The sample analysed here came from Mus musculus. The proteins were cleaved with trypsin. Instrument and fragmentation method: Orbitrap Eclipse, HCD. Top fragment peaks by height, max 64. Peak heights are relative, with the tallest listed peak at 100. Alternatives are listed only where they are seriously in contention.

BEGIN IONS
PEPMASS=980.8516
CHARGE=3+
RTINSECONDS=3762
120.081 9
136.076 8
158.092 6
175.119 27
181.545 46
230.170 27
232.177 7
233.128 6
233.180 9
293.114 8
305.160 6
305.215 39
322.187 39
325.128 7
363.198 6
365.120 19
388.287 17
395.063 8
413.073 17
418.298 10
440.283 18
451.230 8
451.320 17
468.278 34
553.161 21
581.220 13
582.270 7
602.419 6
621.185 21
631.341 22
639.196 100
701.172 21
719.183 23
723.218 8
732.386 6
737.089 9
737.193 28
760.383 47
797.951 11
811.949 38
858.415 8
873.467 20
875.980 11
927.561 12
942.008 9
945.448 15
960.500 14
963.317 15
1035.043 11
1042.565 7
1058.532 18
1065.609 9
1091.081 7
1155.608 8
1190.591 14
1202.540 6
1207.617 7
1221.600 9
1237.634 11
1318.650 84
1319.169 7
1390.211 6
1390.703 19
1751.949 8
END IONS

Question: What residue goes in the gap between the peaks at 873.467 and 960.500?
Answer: The gap equals 87.033 and corresponds to serine (S), which has a residue mass of 87.032.

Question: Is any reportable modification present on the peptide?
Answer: Yes, the following: a TMTpro tag on the N-terminus and a TMTpro tag on K8.

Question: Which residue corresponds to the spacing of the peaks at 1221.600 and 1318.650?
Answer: Difference 97.050, in line with proline (P) (residue mass 97.053).

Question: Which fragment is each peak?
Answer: y1 (175.119), y2 (322.187), y3 (451.230), y4 (582.270), y6 (858.415), y7 (945.448), y8 (1058.532), y9 (1221.600), y10 (1318.650), y11^2 (875.980), y15^2 (1091.081), y16^2 (1155.608), b1 (468.278), b2 (631.341), b3 (760.383), b4 (873.467), b5 (960.500), b7 (1190.591), b8^2 (811.949), b10^2 (942.008), y1-NH3 (158.092), y2-NH3 (305.160), a1 (440.283), a3 (732.386), int(YE) (293.114), immonium F (120.081), immonium Y (136.076), tag ion (305.215)

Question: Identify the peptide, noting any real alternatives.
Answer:
* [TMTpro]-YYEISTEK[TMTpro]PYLSYLMEFR (prob. 0.99)

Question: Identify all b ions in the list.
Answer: b1, b2, b3, b4, b5, b7, b8 and b10.